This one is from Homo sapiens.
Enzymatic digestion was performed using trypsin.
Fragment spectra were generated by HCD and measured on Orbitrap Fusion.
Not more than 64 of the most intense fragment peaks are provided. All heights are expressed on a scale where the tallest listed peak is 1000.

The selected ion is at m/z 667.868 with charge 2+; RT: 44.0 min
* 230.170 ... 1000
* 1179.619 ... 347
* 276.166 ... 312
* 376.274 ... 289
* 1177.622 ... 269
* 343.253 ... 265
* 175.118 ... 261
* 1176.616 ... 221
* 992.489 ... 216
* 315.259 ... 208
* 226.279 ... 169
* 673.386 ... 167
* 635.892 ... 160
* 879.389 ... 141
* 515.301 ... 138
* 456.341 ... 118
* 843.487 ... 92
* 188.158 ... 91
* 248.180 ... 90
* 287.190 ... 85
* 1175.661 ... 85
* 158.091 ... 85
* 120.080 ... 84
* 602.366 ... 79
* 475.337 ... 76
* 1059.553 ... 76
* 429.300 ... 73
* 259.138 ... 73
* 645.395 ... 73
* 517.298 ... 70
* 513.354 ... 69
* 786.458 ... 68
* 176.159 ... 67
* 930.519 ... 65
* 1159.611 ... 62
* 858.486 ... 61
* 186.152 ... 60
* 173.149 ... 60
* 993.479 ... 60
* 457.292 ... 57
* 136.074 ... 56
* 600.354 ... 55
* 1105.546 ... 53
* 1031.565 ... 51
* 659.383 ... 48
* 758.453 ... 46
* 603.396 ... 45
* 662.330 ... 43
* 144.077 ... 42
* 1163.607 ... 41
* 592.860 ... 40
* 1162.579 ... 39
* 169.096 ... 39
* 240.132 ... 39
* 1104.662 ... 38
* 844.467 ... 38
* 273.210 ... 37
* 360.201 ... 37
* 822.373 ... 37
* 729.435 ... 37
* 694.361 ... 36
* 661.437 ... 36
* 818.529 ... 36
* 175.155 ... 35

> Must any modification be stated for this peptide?
Yes, the peptide has a TMT 6/10/11-plex tag on the N-terminus and carbamidomethylation on C4.

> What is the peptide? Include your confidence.
(tmt)-LLGC(cam)LGSETR
Est. probability: 99%

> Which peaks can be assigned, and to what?
y1-NH3+ = 158.091, y1+ = 175.118, tag ion = 230.170, y2-NH3+ = 259.138, y2+ = 276.166, a1+ = 315.259, b1+ = 343.253, b2+ = 456.341, b3+ = 513.354, a4+ = 645.395, y6+ = 662.330, b4+ = 673.386, b5+ = 786.458, y7+ = 822.373, b6+ = 843.487, y8+ = 879.389, b7+ = 930.519, y9+ = 992.489, a8+ = 1031.565, b8+ = 1059.553

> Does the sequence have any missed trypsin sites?
Zero.